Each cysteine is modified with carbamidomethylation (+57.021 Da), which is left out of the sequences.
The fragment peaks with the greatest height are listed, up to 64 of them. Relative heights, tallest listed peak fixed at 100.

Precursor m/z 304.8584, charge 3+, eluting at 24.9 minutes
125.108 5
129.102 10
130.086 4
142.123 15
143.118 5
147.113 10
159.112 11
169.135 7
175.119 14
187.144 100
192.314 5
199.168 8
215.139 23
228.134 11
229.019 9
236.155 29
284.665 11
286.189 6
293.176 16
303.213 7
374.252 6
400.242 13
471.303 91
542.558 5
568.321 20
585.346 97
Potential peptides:
- LTINPAKR | 99%
Calculated mass: 911.5553 Da; Precursor error: -2.1 ppm; Share of listed intensity explained: 82%; Bonds covered: 7 of 7; Neutral mass: 911.553 Da
Fragment matches:
175.12: y1+
303.21: y2+
374.25: y3+
471.30: y4+
236.16: y4++
585.35: y5+
293.18: y5++
400.24: y7++
215.14: b2+
286.19: y2-NH3+
568.32: y5-NH3+
284.67: y5-NH3++
187.14: a2+
228.13: internal IN

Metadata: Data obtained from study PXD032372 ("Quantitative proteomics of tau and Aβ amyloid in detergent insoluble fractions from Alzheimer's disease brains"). Sample species: Homo sapiens. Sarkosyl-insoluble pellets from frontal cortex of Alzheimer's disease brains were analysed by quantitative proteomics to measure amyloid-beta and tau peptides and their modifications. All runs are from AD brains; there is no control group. Recorded for this sample: material: frontal cortex; clinical group: Alzheimer's disease. Digested with trypsin. Spectra from Orbitrap Eclipse, fragmentation method HCD.